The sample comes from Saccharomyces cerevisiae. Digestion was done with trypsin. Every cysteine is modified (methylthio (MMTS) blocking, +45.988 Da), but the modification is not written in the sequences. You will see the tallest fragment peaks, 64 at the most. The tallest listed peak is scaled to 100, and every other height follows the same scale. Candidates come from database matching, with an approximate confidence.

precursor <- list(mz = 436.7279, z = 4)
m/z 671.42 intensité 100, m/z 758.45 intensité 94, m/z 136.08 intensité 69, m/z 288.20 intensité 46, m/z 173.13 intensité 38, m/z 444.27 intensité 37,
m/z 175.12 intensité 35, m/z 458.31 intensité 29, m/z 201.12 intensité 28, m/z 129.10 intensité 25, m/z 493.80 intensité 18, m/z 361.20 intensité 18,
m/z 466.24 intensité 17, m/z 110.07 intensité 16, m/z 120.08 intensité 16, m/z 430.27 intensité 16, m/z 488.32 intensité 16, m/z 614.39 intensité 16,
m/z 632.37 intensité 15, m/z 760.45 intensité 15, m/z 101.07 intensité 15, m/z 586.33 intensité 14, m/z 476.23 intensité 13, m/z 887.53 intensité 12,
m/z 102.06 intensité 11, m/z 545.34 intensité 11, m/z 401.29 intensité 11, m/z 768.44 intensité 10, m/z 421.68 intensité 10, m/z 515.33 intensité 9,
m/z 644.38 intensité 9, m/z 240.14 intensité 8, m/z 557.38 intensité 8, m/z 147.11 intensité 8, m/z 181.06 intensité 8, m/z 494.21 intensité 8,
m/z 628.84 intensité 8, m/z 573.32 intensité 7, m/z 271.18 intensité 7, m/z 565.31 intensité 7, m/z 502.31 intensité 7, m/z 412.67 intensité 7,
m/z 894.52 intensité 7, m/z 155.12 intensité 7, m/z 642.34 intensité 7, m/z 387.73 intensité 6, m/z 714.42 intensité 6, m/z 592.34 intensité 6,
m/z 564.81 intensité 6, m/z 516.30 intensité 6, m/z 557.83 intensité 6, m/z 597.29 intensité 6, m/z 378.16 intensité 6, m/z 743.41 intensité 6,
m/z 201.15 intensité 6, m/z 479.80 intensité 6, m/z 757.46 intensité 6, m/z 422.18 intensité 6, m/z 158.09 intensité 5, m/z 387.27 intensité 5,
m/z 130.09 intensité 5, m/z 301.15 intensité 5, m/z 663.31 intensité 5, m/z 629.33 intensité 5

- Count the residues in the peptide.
  Peptide length = 14 residues.

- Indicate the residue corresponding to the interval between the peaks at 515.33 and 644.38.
  Gap 129.05: glutamate (E), residue mass 129.04.

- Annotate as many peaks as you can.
  101.07 imm Q; 102.06 a1; 110.07 imm H; 158.09 y1-17; 175.12 y1; 201.15 y3^2; 271.18 y2-17; 288.20 y2; 401.29 y3; 515.33 y4; 516.30 y8^2; 564.81 y9-17^2; 565.31 y9-17^2 13C; 573.32 y9^2; 628.84 y10-17^2; 644.38 y5; 663.31 b11-18^2; 757.46 y6; 894.52 y7

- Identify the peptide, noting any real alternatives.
  ENNLQNHHIENILR
Reliability: very high
Also possible: -

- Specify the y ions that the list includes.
  y1, y2, y3, y4, y5, y6, y7, y8 and y9.